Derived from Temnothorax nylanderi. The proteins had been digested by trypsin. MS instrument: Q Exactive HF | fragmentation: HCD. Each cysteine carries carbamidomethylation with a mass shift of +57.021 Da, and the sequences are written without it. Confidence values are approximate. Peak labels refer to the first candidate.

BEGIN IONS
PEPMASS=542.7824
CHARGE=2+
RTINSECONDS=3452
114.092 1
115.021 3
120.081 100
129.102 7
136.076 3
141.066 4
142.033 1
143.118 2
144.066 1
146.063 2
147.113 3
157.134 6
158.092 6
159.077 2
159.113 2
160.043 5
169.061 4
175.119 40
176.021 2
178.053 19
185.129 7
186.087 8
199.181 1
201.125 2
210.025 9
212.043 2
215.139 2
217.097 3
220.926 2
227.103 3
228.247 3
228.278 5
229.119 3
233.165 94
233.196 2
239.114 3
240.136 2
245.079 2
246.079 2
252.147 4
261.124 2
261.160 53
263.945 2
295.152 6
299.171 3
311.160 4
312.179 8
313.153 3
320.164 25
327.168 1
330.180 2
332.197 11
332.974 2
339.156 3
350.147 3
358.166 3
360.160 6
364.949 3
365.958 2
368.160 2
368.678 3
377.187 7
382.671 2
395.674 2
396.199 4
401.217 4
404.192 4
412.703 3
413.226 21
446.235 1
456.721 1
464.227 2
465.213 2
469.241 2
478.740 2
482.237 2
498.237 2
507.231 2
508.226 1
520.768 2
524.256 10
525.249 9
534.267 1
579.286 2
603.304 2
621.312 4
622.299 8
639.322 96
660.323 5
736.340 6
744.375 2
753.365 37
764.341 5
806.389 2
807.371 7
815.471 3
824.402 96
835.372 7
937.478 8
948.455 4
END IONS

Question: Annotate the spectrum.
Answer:
m/z 175.119: y1
m/z 312.179: y2
m/z 413.226: y3
m/z 639.322: y5
m/z 320.164: y5^2
m/z 753.365: y6
m/z 377.187: y6^2
m/z 824.402: y7
m/z 412.703: y7^2
m/z 937.478: y8
m/z 261.160: b2
m/z 332.197: b3
m/z 158.092: y1-17
m/z 295.152: y2-17
m/z 396.199: y3-17
m/z 524.256: y4-18
m/z 621.312: y5-18
m/z 622.299: y5-17
m/z 311.160: y5-18^2
m/z 736.340: y6-17
m/z 806.389: y7-18
m/z 807.371: y7-17
m/z 404.192: y7-17^2
m/z 233.165: a2
m/z 534.267: prec-17^2
m/z 157.134: internal LA-28
m/z 185.129: internal LA
m/z 186.087: internal AN
m/z 227.103: internal PE
m/z 239.114: internal TH
m/z 299.171: internal LAN
m/z 465.213: internal PETH
m/z 120.081: imm(F)

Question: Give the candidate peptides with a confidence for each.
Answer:
1. FLANPETHR, probability 99%

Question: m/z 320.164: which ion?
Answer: m/z 320.164 is identified as y5^2, representing the last 5 residues (PETHR), charge 2+.

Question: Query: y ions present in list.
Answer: y1, y2, y3, y5, y6, y7 and y8.